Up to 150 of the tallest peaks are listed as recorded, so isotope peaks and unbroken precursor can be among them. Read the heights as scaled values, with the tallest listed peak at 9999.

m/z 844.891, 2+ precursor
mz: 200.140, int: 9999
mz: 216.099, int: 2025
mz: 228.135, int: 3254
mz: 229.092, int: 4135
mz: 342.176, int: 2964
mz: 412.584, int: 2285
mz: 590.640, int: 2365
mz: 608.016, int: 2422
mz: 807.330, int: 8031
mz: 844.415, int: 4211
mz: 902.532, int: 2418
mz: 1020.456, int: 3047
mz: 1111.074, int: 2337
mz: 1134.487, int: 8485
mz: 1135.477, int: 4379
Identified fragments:
- 807.33: y7
- 1020.46: y9
- 1134.49: y10
- 228.14: b2
- 342.18: b3
- 200.14: a2
- 229.09: NN internal
Putative peptide: NINNVNNVNC[Carbamidomethyl]GDDVK
How sure: probable
Chemical formula: C66H109N23O27S; Calculated monoisotopic mass: 1687.7584 Da; Matched intensity: 64%; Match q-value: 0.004; Observed mass: 1687.767 Da; Specificity: one end was not made by the enzyme; Stretches of unproven order: N1-I2, N4-V5, N7-V8, N9-K15

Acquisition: Sample conditions: organism: Plasmodium falciparum; strain: NF54; extract: streptavidin pull-down of biotinylated proteins; method: nanoLC-MS/MS Orbitrap Exploris 480 DDA positive mode. The digesting enzyme was trypsin. MS/MS fragmentation: HCD.